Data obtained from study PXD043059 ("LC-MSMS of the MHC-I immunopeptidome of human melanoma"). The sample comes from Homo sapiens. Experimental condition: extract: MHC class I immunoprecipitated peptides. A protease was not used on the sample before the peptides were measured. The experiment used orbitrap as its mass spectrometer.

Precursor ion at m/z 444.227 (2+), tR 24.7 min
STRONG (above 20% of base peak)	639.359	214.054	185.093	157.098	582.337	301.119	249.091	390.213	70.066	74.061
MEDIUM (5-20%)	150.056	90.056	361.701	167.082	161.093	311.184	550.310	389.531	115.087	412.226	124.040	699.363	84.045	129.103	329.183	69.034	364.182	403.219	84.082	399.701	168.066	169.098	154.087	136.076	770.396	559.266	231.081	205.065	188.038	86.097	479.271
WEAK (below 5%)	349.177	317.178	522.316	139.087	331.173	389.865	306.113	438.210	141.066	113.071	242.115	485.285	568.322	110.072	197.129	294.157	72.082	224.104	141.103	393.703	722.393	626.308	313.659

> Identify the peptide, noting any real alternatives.
TM(ox)GPRPAAA
Confidence: 0.99
Competing matches: n/a

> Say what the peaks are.
70.066 imm P
74.061 a1
90.056 y1
161.093 y2
185.093 b2-CH4SO
231.081 b2-H2O
242.115 b3-CH4SO
249.091 b2
306.113 b3
311.184 GPR internal
329.183 y4
361.701 y8-CH4SO 2+
364.182 b7 2+
393.703 y8 2+
399.701 b8 2+
412.226 p-CH4SO 2+
485.285 y5
559.266 b5
582.337 y6
639.359 y7
722.393 y8-CH4SO

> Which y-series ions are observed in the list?
y1, y2, y4, y5, y6, y7 and y8.

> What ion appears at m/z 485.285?
m/z 485.285 is identified as y5, representing the last 5 residues (RPAAA), charge 1+.

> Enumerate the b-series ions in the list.
b2, b3, b5, b7 and b8.